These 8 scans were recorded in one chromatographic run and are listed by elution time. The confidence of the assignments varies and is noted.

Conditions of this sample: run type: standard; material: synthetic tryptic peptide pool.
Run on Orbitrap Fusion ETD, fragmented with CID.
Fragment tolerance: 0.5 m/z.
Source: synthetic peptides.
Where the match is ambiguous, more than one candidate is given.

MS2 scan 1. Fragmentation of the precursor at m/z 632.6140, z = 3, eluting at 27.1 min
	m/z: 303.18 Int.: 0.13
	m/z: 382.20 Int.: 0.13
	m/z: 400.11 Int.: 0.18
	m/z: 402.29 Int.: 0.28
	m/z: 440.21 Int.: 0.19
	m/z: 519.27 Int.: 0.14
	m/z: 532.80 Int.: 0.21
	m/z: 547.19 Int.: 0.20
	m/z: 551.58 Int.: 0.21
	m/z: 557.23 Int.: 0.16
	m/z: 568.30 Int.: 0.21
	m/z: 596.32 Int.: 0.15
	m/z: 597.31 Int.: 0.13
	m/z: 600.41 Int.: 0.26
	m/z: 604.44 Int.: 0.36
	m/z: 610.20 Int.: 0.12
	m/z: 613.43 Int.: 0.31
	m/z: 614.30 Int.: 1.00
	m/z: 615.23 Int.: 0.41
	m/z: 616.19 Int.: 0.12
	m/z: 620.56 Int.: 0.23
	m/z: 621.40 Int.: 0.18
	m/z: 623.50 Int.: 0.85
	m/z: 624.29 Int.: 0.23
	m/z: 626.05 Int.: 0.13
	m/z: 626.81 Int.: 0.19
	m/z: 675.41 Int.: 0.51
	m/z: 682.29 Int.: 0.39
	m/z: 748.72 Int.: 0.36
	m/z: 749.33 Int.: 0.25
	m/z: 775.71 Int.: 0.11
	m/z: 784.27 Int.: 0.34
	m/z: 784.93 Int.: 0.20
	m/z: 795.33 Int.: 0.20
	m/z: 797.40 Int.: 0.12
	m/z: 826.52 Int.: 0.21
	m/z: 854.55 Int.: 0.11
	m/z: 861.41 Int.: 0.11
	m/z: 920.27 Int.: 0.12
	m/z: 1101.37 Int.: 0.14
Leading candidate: C[Pyro-carbamidomethyl]GKAFSC[Carbamidomethyl]GSYLNQHQR
Confidence: moderate, 70%
Next best: none
Peak identities: y(2) 303.18 | y(3) 440.21 | y(4) 568.30 | y(5) 682.29 | y(6) 795.33 | y(11)^2 675.41 | y(12)^2 748.72 | y(13)^2 784.27 | b(4) 400.11 | b(5) 547.19 | b(10) 1101.37 | b(14)^2 797.40 | b(15)^2 861.41 | b(4)-18 382.20 | b(9)-18 920.27 | y(9)^2 or b(10)^2 551.58 | p-18^3 626.81

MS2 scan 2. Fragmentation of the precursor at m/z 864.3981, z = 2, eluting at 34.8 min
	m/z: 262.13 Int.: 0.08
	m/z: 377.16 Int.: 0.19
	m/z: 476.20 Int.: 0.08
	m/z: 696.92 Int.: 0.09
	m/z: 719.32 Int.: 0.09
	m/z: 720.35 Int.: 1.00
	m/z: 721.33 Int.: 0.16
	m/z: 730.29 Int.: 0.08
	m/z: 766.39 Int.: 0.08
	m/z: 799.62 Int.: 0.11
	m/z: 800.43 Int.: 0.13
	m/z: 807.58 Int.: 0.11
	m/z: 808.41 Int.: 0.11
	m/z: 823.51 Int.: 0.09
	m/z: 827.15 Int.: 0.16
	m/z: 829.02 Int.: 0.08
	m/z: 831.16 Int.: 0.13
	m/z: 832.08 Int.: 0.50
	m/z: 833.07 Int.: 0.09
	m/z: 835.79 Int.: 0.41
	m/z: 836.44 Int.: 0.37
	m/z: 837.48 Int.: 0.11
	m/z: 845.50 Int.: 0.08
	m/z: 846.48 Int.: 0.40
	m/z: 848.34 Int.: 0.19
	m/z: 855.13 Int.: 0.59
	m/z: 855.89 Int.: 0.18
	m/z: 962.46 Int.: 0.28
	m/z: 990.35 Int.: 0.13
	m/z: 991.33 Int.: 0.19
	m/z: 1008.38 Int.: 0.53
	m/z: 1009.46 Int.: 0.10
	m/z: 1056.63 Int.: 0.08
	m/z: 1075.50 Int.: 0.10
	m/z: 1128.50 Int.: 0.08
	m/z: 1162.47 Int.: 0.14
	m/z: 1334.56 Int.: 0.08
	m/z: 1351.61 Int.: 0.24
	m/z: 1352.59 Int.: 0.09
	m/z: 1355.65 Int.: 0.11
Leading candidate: DGYTESLNQPFVN[Deamidated]SR
Confidence: very strong, 98%
Next best: none
Chemical formula: C74H110N20O28 | Theoretical neutral mass: 1726.7798 Da
Peak identities: y(2) 262.13 | y(3) 377.16 | y(4) 476.20 | y(6) 720.35 | y(7) 848.34 | y(8) 962.46 | y(9) 1075.50 | y(10) 1162.47 | y(12)^2 696.92 | b(7) 766.39 | b(9) 1008.38 | b(12) 1351.61 | b(9)-18 990.35 | b(9)-17 991.33 | b(12)-17 1334.56 | p-18^2 855.13 | y(6) iso1 721.33 | b(9) iso1 1009.46 | b(12) iso1 1352.59

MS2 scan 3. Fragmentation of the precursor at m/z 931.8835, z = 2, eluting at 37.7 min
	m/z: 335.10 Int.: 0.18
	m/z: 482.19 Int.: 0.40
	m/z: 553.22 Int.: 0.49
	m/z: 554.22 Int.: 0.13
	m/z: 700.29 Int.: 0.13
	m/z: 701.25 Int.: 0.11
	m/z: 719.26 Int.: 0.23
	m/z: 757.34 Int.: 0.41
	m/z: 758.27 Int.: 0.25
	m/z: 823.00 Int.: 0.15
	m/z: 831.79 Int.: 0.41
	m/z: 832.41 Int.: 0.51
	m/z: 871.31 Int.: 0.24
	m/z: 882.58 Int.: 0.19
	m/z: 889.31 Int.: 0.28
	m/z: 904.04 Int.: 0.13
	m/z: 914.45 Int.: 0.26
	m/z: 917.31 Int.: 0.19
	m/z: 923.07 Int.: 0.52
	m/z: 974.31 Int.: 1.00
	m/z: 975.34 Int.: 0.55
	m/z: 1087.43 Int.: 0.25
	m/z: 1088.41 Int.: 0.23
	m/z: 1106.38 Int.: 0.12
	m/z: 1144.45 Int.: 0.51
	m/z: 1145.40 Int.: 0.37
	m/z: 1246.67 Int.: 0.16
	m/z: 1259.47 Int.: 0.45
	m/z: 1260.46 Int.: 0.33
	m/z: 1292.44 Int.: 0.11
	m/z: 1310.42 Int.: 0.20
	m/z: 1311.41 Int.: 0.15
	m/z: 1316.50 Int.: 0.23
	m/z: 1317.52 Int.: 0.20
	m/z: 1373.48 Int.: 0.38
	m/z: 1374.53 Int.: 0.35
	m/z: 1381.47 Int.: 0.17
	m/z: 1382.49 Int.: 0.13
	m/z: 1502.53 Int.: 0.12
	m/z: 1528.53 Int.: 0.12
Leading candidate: VTC[Carbamidomethyl]EGGN[Deamidated]GLGC[Carbamidomethyl]GFAFC[Carbamidomethyl]R
Confidence: very strong, 99%
Next best: none
Chemical formula: C76H115N23O26S3 | Theoretical neutral mass: 1861.7546 Da
Peak identities: y(2) 335.10 | y(3) 482.19 | y(4) 553.22 | y(5) 700.29 | y(6) 757.34 | y(7) 917.31 | y(8) 974.31 | y(9) 1087.43 | y(10) 1144.45 | y(11) 1259.47 | y(12) 1316.50 | y(13) 1373.48 | y(14) 1502.53 | y(15)^2 831.79 | y(16)^2 882.58 | b(7) 719.26 | b(9) 889.31 | b(11) 1106.38 | b(13) 1310.42 | b(14) 1381.47 | b(15) 1528.53 | y(15)-18^2 823.00 | b(9)-18 871.31 | b(13)-18 1292.44 | p-18^2 923.07 | y(4) iso1 554.22 | y(8) iso1 975.34 | y(10) iso1 1145.40 | y(11) iso1 1260.46 | b(13) iso1 1311.41 | y(12) iso1 1317.52 | y(13) iso1 1374.53 | b(14) iso1 1382.49

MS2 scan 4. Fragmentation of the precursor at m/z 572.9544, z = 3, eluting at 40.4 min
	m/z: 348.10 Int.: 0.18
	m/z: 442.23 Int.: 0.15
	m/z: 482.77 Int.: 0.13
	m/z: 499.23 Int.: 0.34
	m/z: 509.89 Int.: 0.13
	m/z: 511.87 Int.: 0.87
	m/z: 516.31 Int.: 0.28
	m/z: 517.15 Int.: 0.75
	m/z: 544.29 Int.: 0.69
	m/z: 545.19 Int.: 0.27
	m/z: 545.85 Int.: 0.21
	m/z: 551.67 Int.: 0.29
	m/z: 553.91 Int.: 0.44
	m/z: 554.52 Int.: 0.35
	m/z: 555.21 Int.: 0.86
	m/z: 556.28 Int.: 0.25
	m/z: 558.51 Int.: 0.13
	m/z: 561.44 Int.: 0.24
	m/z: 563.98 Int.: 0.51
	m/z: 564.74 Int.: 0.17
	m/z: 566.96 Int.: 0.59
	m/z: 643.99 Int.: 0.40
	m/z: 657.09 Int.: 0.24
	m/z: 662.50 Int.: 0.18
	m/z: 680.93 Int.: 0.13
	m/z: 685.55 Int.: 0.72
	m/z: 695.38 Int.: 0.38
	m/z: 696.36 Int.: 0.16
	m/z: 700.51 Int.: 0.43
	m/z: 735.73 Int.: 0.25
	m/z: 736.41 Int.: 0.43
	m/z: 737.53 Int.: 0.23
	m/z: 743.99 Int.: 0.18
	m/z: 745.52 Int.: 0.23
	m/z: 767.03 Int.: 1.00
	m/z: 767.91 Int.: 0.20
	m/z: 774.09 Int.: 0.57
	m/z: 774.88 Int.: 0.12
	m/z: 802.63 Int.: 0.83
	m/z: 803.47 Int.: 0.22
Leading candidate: SPYGFFAHDPVNLPR
Confidence: strong, 85%
Next best: none
Chemical formula: C81H113N21O21 | Theoretical neutral mass: 1715.8420 Da | Cleavage: one end was not made by the enzyme
Peak identities: y(4) 499.23 | y(6) 695.38 | y(9)^2 509.89 | y(11)^2 657.09 | y(12)^2 685.55 | y(13)^2 767.03 | y(14)^3 544.29 | b(3) 348.10 | b(9)^2 or y(13)^3 511.87 | p-18^3 566.96 | y(6) iso1 696.36

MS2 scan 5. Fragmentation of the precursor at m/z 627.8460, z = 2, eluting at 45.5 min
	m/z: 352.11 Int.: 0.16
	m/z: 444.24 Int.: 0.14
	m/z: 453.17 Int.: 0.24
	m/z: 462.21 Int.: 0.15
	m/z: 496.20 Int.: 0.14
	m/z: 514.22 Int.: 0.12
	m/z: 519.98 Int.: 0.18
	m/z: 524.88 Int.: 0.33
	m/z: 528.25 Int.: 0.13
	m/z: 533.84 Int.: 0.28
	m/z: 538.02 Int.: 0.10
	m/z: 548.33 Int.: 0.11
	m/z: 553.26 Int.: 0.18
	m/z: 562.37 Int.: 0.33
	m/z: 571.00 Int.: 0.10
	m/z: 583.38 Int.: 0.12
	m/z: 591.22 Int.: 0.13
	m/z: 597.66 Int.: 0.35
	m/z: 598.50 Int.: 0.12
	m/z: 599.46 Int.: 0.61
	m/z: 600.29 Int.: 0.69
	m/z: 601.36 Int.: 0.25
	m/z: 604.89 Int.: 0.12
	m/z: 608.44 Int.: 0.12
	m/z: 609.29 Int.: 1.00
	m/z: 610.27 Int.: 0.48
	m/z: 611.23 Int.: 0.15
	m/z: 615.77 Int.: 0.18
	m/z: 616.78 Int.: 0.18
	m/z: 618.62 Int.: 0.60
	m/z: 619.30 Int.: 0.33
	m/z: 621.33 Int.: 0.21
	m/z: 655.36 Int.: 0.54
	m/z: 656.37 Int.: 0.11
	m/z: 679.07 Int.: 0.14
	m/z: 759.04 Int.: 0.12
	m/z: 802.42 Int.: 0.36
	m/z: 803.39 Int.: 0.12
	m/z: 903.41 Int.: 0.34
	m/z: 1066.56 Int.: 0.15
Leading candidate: GQSRLIFTYGL
Confidence: very strong, 99%
Next best: none
Chemical formula: C58H91N15O16 | Theoretical neutral mass: 1253.6768 Da | Cleavage: one end was not made by the enzyme
Peak identities: y(3) 352.11 | y(4) 453.17 | y(5) 600.29 | y(10)^2 599.46 | b(6) 655.36 | b(7) 802.42 | b(8) 903.41 | b(9) 1066.56 | b(9)^2 533.84 | b(10)^2 562.37 | p-18^2 618.62 | y(5) iso1 601.36 | b(6) iso1 656.37 | b(7) iso1 803.39

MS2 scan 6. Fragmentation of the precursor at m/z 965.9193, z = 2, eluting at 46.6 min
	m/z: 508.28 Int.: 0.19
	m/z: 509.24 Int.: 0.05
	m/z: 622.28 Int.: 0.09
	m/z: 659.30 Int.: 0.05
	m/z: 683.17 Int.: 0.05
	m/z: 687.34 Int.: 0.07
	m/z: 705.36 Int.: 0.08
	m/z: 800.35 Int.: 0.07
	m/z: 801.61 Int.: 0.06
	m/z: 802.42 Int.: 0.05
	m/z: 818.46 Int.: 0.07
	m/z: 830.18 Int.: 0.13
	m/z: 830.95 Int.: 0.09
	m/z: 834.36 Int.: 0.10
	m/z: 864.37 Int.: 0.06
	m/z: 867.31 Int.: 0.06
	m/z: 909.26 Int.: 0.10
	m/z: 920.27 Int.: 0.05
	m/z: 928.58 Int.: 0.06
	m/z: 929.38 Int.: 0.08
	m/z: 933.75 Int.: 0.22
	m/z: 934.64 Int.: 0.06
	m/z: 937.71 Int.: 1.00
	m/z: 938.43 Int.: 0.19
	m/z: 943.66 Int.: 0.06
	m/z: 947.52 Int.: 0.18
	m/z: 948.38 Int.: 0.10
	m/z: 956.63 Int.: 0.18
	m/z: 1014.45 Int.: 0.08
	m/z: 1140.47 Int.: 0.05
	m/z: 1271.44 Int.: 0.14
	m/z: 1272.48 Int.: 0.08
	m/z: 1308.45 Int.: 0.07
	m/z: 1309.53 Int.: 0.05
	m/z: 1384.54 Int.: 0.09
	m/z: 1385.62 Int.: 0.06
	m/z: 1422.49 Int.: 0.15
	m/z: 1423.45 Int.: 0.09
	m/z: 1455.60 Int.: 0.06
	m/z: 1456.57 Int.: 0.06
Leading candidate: C[Carbamidomethyl]DQAALMM[Oxidation]EELNPYTK selected as M+1
Confidence: moderate, 75%
Next best: C[Carbamidomethyl]DQ[Deamidated]AALMM[Oxidation]EELNPYTK [very weak, 10%]
Peak identities (first sequence): y(4) 508.28 | y(5) 622.28 | y(7) 864.37 | y(9) 1140.47 | y(10) 1271.44 | y(11) 1384.54 | y(12) 1455.60 | b(6) 659.30 | b(11) 1308.45 | b(12) 1422.49 | b(8)-17 920.27 | a(8) 909.26 | p-18^2 956.63 | y(4) iso1 509.24 | y(10) iso1 1272.48 | b(11) iso1 1309.53 | y(11) iso1 1385.62 | b(12) iso1 1423.45 | y(12) iso1 1456.57

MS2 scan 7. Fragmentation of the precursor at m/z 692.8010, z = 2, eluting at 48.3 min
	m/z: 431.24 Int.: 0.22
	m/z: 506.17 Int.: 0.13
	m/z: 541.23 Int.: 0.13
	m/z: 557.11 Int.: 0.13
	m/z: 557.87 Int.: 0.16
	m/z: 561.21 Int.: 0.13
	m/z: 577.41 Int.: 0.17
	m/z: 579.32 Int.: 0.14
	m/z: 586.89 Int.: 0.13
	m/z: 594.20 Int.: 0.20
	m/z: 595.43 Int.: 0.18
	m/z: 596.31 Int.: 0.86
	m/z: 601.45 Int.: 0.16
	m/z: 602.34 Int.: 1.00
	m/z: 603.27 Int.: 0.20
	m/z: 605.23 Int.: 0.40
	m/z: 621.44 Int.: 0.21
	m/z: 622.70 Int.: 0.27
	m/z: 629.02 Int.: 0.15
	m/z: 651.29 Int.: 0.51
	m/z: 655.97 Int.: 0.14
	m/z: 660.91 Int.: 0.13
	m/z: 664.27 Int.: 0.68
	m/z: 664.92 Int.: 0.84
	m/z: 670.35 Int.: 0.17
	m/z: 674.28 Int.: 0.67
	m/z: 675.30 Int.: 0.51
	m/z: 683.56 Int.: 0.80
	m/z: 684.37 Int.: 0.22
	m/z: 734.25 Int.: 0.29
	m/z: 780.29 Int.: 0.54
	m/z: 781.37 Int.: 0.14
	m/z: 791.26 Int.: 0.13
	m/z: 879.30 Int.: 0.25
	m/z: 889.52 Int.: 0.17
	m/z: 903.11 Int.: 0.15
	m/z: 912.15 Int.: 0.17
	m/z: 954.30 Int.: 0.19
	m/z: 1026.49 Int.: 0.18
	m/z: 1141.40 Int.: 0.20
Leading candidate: GWDFVEGYFHQ
Confidence: very strong, 99%
Next best: none
Chemical formula: C67H81N15O18 | Theoretical neutral mass: 1383.5884 Da | Cleavage: one end was not made by the enzyme
Peak identities: y(3) 431.24 | y(4) 594.20 | y(5) 651.29 | y(6) 780.29 | y(7) 879.30 | y(8) 1026.49 | y(9) 1141.40 | y(10)^2 664.27 | b(4) 506.17 | b(5) 605.23 | b(6) 734.25 | b(7) 791.26 | b(8) 954.30 | p-18^2 683.56 | y(6) iso1 781.37

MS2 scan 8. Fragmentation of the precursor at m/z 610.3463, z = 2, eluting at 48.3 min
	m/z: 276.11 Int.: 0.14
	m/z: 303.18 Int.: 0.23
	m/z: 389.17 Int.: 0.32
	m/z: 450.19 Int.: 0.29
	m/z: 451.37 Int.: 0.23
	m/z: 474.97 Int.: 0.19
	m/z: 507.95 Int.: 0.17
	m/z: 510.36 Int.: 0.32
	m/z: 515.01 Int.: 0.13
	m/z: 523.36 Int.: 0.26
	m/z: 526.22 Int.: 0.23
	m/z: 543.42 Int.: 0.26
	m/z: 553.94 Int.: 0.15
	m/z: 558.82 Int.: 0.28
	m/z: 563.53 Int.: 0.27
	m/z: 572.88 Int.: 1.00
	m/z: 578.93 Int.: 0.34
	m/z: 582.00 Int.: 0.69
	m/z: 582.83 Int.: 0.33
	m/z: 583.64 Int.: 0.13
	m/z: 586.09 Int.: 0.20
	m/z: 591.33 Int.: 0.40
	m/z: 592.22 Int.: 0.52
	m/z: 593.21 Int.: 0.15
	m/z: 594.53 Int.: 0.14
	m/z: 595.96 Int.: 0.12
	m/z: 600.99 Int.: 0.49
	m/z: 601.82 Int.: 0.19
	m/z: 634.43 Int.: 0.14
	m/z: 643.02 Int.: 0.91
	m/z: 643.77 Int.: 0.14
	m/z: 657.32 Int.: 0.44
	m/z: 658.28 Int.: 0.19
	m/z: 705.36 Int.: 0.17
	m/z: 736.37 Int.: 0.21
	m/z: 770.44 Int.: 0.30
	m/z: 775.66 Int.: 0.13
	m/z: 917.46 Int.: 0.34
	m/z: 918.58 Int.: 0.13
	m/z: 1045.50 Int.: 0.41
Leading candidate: ISWQAAIFKVG
Confidence: very strong, 99%
Next best: none
Chemical formula: C59H90N14O14 | Theoretical neutral mass: 1218.6761 Da | Cleavage: one end was not made by the enzyme
Peak identities: y(3) 303.18 | y(4) 450.19 | y(6) 634.43 | y(7) 705.36 | y(9)^2 510.36 | y(10)^2 553.94 | b(6) 657.32 | b(7) 770.44 | b(8) 917.46 | b(9) 1045.50 | b(9)^2 523.36 | b(10)^2 572.88 | p-18^2 600.99 | b(6) iso1 658.28 | b(8) iso1 918.58